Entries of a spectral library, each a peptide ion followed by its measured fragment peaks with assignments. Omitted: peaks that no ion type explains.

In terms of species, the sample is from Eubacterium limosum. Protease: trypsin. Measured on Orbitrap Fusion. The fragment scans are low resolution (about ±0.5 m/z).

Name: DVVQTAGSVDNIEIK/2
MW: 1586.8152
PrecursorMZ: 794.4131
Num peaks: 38
371.23 11 y3-18
389.31 21 y3
502.37 7 y4
543.34 12 b5
596.29 30 b6-18
614.40 36 b6
616.45 9 y5
638.02 23 y12^2+
671.32 9 b7
678.47 9 y13-18^2+
687.70 28 y13^2+
730.49 9 a8
731.47 49 y6
732.54 7 y6 13C
741.44 12 b8-17
785.64 100 prec-18^2+
830.40 26 y7
831.53 11 y7 13C
839.58 21 b9-18
857.38 19 b9
917.70 23 y8
918.55 10 y8 13C
974.56 97 y9
975.56 39 y9 13C
1045.68 29 y10
1046.70 9 y10 13C
1086.59 7 b11
1146.69 35 y11
1147.58 13 y11 13C
1181.74 8 b12-18
1199.65 59 b12
1200.58 20 b12 13C
1274.86 9 y12
1328.77 17 b13
1329.70 8 b13 13C
1424.83 18 b14-17
1441.80 46 b14
1442.76 16 b14 13C
Reliability: secure, 99%